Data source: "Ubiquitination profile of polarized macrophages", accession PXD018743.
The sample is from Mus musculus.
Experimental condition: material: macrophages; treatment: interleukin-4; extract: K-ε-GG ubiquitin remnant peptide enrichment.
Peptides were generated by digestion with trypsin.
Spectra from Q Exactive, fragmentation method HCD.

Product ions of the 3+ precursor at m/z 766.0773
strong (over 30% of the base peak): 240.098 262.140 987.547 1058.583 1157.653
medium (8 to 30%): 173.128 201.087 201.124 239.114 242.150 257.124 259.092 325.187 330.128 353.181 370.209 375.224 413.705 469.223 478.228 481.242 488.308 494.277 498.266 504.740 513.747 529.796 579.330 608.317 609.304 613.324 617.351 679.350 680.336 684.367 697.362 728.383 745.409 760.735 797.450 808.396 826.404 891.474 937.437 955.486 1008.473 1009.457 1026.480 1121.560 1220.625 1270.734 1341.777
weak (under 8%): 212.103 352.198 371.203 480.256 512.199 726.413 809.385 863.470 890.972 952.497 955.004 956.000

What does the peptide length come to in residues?
It has 19 residues.

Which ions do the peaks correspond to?
mz,ion
262.140,y2 +DK
375.224,y3 +I
488.308,y4 +L
617.351,y5 +E
745.409,y6 +Q
987.547,y7 +K(+114.04)
494.277,y7^2
1058.583,y8 +A
529.796,y8^2
1157.653,y9 +V
579.330,y9^2
1270.734,y10 +L
1341.777,y11 +A
257.124,b2 +QQ
370.209,b3 +L
498.266,b4 +Q
697.362,b6 +QA
826.404,b7 +E
1026.480,b9 +EA
728.383,y6-NH3
890.972,y15-H2O^2
891.474,y15-NH3^2
955.004,y16-H2O^2
239.114,b2-H2O
240.098,b2-NH3
352.198,b3-H2O
353.181,b3-NH3
480.256,b4-H2O
481.242,b4-NH3
608.317,b5-H2O
609.304,b5-NH3
679.350,b6-H2O
680.336,b6-NH3
808.396,b7-H2O
809.385,b7-NH3
937.437,b8-H2O
1008.473,b9-H2O
1009.457,b9-NH3
1121.560,b10-H2O
1220.625,b11-H2O
952.497,b16-H2O^2
201.087,internal AE
242.150,internal QL
259.092,internal EE
330.128,internal AEE
371.203,internal K(+114.04)Q

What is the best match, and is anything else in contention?
QQLQQAEEALVAK(+114.04)QELIDK (0.99)

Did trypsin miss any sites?
No missed sites.

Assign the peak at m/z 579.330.
Peak at m/z 579.330, assigned y9^2: the last 9 residues (VAKQELIDK), charge 2+.

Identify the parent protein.
NF-kappa-B essential modulator (Ikbkg, O88522), residues 258 to 276.